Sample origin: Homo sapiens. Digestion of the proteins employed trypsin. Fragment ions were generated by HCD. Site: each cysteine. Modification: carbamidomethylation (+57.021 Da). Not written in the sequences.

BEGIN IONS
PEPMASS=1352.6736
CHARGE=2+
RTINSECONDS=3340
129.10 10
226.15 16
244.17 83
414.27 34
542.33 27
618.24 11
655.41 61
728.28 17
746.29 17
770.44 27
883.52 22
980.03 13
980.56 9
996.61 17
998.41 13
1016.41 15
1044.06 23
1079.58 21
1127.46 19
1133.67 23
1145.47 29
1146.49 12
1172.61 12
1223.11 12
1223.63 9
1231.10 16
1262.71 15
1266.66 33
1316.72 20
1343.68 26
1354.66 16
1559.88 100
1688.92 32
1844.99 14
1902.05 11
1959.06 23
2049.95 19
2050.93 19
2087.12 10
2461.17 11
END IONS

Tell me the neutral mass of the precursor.
With 1.00728 as the proton mass, (m/z − 1.00728) × 2 = 2703.333 Da.

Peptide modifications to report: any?
No, none.

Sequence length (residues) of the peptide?
Residues: 28.

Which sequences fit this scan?
GDSTGEAGAGGGVEPSLEHLLDIQGLPK [0.99]

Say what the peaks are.
y1-H2O at 129.10, y2-H2O at 226.15, y2 at 244.17, y4 at 414.27, y5 at 542.33, b7 at 618.24, y6 at 655.41, b9-H2O at 728.28, b9 at 746.29, y7 at 770.44, y8 at 883.52, y19++ at 980.03, y9 at 996.61, b13-H2O at 998.41, y21++ at 1044.06, y22++ at 1079.58, b14-H2O at 1127.46, y10 at 1133.67, b14 at 1145.47, y24++ at 1172.61, b26++ at 1231.10, y11 at 1262.71, y26++ at 1266.66, p-H2O++ at 1343.68, y14 at 1559.88, y15 at 1688.92, y17 at 1844.99, y18 at 1902.05, y19 at 1959.06, b22 at 2049.95, y21 at 2087.12, b26 at 2461.17

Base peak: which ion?
mz=1559.88; ion=y14; description=the last 14 residues (PSLEHLLDIQGLPK), charge 1+